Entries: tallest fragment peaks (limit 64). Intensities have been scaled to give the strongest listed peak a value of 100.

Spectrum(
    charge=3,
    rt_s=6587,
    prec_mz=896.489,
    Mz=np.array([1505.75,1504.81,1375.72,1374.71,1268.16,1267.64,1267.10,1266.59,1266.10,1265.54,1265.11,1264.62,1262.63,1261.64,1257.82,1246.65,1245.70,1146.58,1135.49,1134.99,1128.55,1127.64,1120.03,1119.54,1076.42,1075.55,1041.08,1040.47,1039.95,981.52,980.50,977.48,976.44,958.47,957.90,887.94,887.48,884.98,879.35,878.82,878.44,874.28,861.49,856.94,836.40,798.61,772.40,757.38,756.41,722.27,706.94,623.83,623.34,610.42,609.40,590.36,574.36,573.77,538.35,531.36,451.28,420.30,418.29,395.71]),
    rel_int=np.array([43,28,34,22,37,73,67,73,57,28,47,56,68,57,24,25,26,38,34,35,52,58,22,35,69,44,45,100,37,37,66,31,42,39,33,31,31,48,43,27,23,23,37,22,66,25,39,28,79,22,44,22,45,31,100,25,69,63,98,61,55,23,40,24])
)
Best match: [TMTpro]-DVAAEADVAVTTLFSHFASK[TMTpro] (prob. 0.99)
Mods: a TMTpro tag on the N-terminus and a TMTpro tag on K20; Molecular formula: C109[13C]14H193N25[15N]4O37; Monoisotopic mass: 2686.4463 Da; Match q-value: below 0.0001; Protein: TetR-family transcriptional regulator (KY5_3377c, A0A291QA98); Protein positions: 39-58
Marked peaks: 609.40 y3, 538.35 y2, 756.41 y4, 980.50 y6, 1127.64 y7, 451.28 y1, 1128.55 y7 iso1, 623.34 b10^2, 1075.55 b8 or b18^2, 976.44 b7, 958.47 b7-H2O, 1146.58 b9, 861.49 b6, 1039.95 b17^2, 981.52 y6 iso1, 1119.54 b19^2, 1134.99 y19^2, 610.42 y3 iso1, 977.48 b7 iso1, 757.38 y4 iso1, 1245.70 b10, 1246.65 b10 iso1, 590.36 b3, 395.71 b5^2, 420.30 b1, 722.27 y10^2, 856.94 y13^2

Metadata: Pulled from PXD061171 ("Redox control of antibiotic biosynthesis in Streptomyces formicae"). The sample was prepared from Streptomyces formicae. Sample conditions: material: whole-cell biomass; medium: SFM agar; time: 5 days growth. The digest was prepared with trypsin. Spectra from Orbitrap Eclipse, fragmentation method CID. The fragment scans are low resolution (about ±0.5 m/z).